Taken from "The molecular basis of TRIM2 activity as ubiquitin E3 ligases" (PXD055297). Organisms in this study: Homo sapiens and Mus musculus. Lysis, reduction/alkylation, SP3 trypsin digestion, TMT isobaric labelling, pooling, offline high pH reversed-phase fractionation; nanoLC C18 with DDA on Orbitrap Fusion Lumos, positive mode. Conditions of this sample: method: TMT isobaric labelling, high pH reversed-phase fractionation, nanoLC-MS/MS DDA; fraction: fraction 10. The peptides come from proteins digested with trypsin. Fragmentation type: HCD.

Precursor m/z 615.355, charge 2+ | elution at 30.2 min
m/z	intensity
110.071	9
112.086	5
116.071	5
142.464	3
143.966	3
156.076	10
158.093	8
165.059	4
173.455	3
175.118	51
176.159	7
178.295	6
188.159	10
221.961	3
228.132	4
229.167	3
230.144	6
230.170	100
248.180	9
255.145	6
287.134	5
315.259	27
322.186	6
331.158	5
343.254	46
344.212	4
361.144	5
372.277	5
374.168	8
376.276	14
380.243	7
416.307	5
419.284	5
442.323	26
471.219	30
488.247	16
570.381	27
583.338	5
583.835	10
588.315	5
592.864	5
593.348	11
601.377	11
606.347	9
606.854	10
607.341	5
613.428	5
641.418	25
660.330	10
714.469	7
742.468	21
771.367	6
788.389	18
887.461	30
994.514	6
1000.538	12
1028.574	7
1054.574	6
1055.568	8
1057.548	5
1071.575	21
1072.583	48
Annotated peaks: y(1) +R at 175.118, y(4) +PSE at 488.247, y(6) +AT at 660.330, y(7) +Q at 788.389, y(8) +V at 887.461, b(1) +[TMT6plex]-L at 343.254, b(2) +V at 442.323, b(3) +Q at 570.381, b(4) +A at 641.418, b(5) +T at 742.468, y(1)-NH3 at 158.093, y(2)-NH3 at 287.134, y(3)-NH3 at 374.168, y(4)-NH3 at 471.219, y(7)-NH3 at 771.367, a(1) at 315.259, a(5) at 714.469, precursor-H2O²⁺ at 606.347, int VQ at 228.132, imm(R-NH3) at 112.086, cleaved tag at 230.170, precursor-H2O²⁺ M+1 at 606.854
Hits:
* [TMT6plex]-LVQATPSER | 99%
Formula: C50[13C]4H93N14[15N]O17
Calculated monoisotopic mass: 1228.6978 Da
Taxon: Mus musculus